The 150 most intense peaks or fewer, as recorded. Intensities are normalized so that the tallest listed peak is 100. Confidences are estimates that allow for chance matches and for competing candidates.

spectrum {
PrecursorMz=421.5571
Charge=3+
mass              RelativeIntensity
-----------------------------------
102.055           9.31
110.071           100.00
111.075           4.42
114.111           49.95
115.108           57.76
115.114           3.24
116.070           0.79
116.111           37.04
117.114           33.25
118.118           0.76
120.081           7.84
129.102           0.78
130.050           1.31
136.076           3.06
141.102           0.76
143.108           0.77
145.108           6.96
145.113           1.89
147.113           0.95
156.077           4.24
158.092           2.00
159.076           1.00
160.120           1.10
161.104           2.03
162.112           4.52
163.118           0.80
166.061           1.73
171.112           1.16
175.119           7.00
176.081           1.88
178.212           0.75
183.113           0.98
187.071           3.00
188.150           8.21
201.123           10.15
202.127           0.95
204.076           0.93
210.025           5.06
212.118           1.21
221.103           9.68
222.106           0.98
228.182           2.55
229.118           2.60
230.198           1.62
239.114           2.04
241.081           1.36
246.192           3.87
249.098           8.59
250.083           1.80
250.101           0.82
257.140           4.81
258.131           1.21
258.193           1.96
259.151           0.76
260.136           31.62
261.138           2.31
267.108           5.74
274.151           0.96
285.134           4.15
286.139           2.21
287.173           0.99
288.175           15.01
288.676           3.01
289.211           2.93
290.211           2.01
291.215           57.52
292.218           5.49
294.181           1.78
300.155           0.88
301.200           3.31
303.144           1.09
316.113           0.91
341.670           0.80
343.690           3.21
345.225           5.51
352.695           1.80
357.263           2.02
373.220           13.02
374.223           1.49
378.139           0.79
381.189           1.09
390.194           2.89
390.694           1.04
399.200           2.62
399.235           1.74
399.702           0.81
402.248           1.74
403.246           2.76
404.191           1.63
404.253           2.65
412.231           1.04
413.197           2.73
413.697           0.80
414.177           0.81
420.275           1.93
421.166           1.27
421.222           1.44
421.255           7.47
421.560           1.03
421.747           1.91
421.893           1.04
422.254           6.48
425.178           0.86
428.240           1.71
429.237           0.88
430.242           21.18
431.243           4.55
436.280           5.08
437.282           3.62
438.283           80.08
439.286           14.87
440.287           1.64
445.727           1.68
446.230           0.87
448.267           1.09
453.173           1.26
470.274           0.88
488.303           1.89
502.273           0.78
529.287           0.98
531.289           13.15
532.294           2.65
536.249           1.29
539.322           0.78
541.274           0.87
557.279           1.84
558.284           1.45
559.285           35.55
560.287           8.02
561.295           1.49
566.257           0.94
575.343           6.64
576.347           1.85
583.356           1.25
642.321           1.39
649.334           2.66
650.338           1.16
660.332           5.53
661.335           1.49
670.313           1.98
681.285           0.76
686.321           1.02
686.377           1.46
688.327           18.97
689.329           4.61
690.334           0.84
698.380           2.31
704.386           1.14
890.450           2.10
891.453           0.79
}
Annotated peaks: 291.215 -> y1 +K[iTRAQ4plex]; 438.283 -> y2 +F; 575.343 -> y3 +H; 288.175 -> y3^2; 704.386 -> y4 +E; 352.695 -> y4^2; 890.450 -> y6 +GE; 445.727 -> y6^2; 502.273 -> y7^2 +L; 260.136 -> b1 +[iTRAQ4plex]-D; 373.220 -> b2 +L; 430.242 -> b3 +G; 559.285 -> b4 +E; 688.327 -> b5 +E; 413.197 -> b6^2 +H; 420.275 -> y2-H2O; 686.377 -> y4-H2O; 343.690 -> y4-H2O^2; 412.231 -> b3-H2O; 541.274 -> b4-H2O; 670.313 -> b5-H2O; 404.191 -> b6-H2O^2; 345.225 -> a2; 402.248 -> a3; 531.289 -> a4; 660.332 -> a5; 421.560 -> prec^3; 159.076 -> internal GE-CO; 171.112 -> internal LG; 187.071 -> internal GE; 239.114 -> internal EH-CO; 249.098 -> internal EH-H2O; 257.140 -> internal HF-CO; 267.108 -> internal EH; 285.134 -> internal HF; 300.155 -> internal LGE; 316.113 -> internal GEE; 414.177 -> internal EHF; 453.173 -> internal GEEH; 102.055 -> Imm-E; 110.071 -> Imm-H; 120.081 -> Imm-F; 145.108 -> whole tag; 114.111 -> reporter; 115.108 -> reporter; 115.114 -> reporter; 116.111 -> reporter; 117.114 -> reporter; 111.075 -> Imm-H M+1; 118.118 -> reporter M+1; 250.101 -> internal EH-H2O M+1; 261.138 -> b1 M+1; 288.676 -> y3^2 M+1; 292.218 -> y1 M+1; 374.223 -> b2 M+1; 413.697 -> b6^2 M+1; 421.893 -> prec^3 M+1; 431.243 -> b3 M+1; 439.286 -> y2 M+1; 440.287 -> y2 M+2; 446.230 -> y6^2 M+1; 532.294 -> a4 M+1; 560.287 -> b4 M+1; 561.295 -> b4 M+2; 576.347 -> y3 M+1; 661.335 -> a5 M+1; 689.329 -> b5 M+1; 690.334 -> b5 M+2; 891.453 -> y6 M+1
Proposed peptide: [iTRAQ4plex]-DLGEEHFK[iTRAQ4plex]
Reliability: very strong
Next best: nothing close
Calculated mass: 1261.6546 Da | Error: -4.1 ppm | Bond coverage: 7 of 7 | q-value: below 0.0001 | From protein: Albumin (ALB, P02769) | Protein positions: 37-44 | Residues the ladder does not order: none

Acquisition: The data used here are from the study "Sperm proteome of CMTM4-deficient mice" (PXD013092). This sample is of Mus musculus origin. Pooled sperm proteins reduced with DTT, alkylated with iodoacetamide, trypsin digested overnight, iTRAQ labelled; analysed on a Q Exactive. Conditions of this sample: material: sperm; itraq mix: Cmtm4 knockout and wild type. enzyme=trypsin. Note that the instrument was Q Exactive.